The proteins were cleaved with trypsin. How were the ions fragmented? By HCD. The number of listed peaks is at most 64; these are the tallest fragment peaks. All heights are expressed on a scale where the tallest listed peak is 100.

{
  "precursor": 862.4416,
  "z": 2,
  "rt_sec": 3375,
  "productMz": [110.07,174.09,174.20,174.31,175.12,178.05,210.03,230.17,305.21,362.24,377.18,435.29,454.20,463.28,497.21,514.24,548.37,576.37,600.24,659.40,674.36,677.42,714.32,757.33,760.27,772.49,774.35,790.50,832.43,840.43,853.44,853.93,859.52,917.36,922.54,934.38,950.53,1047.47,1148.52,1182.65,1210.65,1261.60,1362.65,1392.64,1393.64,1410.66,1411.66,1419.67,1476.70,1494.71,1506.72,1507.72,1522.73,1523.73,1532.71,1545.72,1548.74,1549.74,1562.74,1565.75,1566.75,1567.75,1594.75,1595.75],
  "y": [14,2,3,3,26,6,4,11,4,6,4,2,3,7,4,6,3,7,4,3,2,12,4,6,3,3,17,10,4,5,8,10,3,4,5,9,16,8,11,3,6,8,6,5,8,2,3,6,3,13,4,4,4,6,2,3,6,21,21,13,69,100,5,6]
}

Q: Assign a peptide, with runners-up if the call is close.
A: {"(+304.21)-GTLTLC(+57.02)PYHSDR": "99%"}

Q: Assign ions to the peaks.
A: [(175.12, "y1"), (377.18, "y3"), (514.24, "y4"), (774.35, "y6"), (934.38, "y7"), (1047.47, "y8"), (1148.52, "y9"), (1261.60, "y10"), (1362.65, "y11"), (362.24, "b1"), (463.28, "b2"), (576.37, "b3"), (677.42, "b4"), (790.50, "b5"), (950.53, "b6"), (1210.65, "b8"), (674.36, "b9++"), (497.21, "y4-NH3"), (757.33, "y6-NH3"), (917.36, "y7-NH3"), (659.40, "b4-H2O"), (772.49, "b5-H2O"), (435.29, "a2"), (548.37, "a3"), (922.54, "a6"), (1182.65, "a8"), (853.44, "prec-H2O++"), (853.93, "prec-NH3++"), (600.24, "int PYHSD"), (110.07, "imm. H"), (305.21, "whole tag")]

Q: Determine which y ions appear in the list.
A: y1, y3, y4, y6, y7, y8, y9, y10 and y11.

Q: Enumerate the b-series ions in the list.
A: b1, b2, b3, b4, b5, b6, b8 and b9.